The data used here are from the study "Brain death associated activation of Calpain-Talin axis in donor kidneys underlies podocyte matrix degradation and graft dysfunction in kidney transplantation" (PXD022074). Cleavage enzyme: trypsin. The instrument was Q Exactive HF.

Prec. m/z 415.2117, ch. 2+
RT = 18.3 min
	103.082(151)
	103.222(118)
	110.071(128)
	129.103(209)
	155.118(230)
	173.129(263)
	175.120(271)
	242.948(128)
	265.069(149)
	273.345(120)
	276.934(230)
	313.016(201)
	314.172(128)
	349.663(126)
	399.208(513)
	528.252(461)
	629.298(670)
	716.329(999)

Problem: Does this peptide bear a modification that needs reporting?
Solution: No reportable modification.

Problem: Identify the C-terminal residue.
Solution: Arginine (R)

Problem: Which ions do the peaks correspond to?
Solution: {"imm(H)": 110.071, "a2": 173.129, "y1": 175.120, "y6-H2O²⁺": 349.663, "y3": 399.208, "y4": 528.252, "y5": 629.298, "y6": 716.329}

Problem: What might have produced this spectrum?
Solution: LSTEHSR
How sure: secure
Other candidates: none close

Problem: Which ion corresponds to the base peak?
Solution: Identity of m/z 716.329: y6 - the last 6 residues (STEHSR), charge 1+.

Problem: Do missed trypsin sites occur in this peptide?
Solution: No missed cleavages.

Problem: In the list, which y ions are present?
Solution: y1, y3, y4, y5 and y6.